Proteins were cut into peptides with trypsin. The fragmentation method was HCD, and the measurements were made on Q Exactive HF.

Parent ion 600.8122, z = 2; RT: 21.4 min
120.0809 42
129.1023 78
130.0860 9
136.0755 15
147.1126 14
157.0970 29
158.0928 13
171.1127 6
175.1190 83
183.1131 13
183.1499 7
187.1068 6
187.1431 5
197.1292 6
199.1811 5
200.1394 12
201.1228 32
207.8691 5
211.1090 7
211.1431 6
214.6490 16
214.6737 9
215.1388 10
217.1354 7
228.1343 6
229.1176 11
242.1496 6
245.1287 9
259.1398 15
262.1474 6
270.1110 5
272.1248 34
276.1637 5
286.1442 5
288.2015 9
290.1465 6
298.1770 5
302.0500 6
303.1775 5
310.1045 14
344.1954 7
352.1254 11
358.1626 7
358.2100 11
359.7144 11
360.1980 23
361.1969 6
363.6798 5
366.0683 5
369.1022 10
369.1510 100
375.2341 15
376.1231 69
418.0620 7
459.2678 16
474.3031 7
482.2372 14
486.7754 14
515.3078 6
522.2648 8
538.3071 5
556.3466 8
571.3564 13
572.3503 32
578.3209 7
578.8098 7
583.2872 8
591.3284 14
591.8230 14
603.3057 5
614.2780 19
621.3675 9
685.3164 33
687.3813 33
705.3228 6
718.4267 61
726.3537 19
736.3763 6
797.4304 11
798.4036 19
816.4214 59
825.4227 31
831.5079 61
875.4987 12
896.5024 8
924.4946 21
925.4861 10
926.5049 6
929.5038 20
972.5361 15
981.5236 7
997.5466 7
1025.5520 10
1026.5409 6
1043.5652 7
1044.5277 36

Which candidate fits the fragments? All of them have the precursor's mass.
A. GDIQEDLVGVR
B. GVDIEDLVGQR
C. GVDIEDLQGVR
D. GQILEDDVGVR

B, i.e. GVDIEDLVGQR. b and y ion matches: 2 for A, 12 for B, 10 for C and 1 for D.

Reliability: secure, 99%
Fragment assignments: y1 = 175.1190 | y2 = 303.1775 | y3 = 360.1980 | y4 = 459.2678 | y5 = 572.3503 | y6 = 687.3813 | y6²⁺ = 344.1954 | y7 = 816.4214 | y8 = 929.5038 | y9 = 1044.5277 | b2 = 157.0970 | b3 = 272.1248 | y1-NH3 = 158.0928 | y7-H2O = 798.4036 | a2 = 129.1023 | internal-DIE = 358.1626